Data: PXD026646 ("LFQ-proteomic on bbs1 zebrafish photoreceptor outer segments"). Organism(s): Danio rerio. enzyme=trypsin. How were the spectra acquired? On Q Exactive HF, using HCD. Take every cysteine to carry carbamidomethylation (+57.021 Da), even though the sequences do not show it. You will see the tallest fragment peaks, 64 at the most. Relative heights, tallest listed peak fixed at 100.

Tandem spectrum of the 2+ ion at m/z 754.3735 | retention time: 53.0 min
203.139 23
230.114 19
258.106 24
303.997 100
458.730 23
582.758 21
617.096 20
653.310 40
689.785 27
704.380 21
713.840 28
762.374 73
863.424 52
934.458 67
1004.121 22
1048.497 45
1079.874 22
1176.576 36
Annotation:
y2 +AL: 203.139
b6: 762.374
b7 +T: 863.424
b8 +A: 934.458
b9 +N: 1048.497
b10 +Q: 1176.576
b11^2+ +E: 653.310
b8-18^2+: 458.730
internal-QE-28: 230.114
internal-QE: 258.106
Proposed peptide: RAEEYLTANQEAL (99%)
Cleavages seen: 6 of 12
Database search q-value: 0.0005
Protein: Serine/threonine protein phosphatase 2A regulatory subunit (ppp2r5d, Q6NWX4)
Position in protein: 589-601
Protein's organism: Danio rerio
Order not fixed by the main ion series: R1-L6, A12-L13